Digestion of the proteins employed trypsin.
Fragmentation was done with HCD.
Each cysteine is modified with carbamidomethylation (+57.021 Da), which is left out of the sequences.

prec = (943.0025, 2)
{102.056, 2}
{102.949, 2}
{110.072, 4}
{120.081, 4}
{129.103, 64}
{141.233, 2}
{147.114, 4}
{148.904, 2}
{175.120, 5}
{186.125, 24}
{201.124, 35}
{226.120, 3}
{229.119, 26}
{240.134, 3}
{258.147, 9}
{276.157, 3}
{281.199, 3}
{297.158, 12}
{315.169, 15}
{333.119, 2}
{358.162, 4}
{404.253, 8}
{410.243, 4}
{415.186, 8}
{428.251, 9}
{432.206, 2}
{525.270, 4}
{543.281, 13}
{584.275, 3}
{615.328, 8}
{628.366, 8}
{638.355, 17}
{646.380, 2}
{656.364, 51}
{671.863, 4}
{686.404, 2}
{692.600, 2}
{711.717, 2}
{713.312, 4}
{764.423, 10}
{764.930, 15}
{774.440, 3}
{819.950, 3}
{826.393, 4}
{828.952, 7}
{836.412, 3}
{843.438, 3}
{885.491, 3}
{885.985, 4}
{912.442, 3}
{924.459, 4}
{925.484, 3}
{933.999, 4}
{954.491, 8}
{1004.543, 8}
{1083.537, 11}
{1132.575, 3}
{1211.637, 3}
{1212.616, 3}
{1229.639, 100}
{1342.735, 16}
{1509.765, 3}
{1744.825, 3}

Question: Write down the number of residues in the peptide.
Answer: 16 residues long.

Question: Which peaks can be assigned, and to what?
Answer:
y1	147.114
y2	276.157
y3	404.253
y5	646.380
y6	774.440
y8	1004.543
y9	1132.575
y10	1229.639
y10(2+)	615.328
y11	1342.735
y11(2+)	671.863
y13(2+)	764.423
y14(2+)	828.952
y15(2+)	885.491
b2	229.119
b3	358.162
b4	415.186
b5	543.281
b6	656.364
y1-18	129.103
y2-18	258.147
y5-18	628.366
y10-18	1211.637
y10-17	1212.616
y14-18(2+)	819.950
b5-18	525.270
b6-18	638.355
a2	201.124
precursor-18(2+)	933.999
GK internal	186.125
PQ internal	226.120
EGK-18 internal	297.158
EGK internal	315.169
IEGK internal	428.251
PQTEQ internal	584.275
PQTEQE internal	713.312
imm. E	102.056
y13(2+) isotope	764.930
y15(2+) isotope	885.985

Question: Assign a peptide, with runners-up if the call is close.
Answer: DIEGKLPQTEQELKEK
Posterior probability: 99%
Next best: none

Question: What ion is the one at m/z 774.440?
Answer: Identity of m/z 774.440: y6 - the last 6 residues (QELKEK), charge 1+.

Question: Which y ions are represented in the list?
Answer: y1, y2, y3, y5, y6, y8, y9, y10, y11, y13, y14 and y15.

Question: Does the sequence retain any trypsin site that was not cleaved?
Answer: Missed cleavages: 2; C-terminal to K5 and K14.

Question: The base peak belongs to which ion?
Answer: Peak at m/z 1229.639, assigned y10: the last 10 residues (PQTEQELKEK), charge 1+.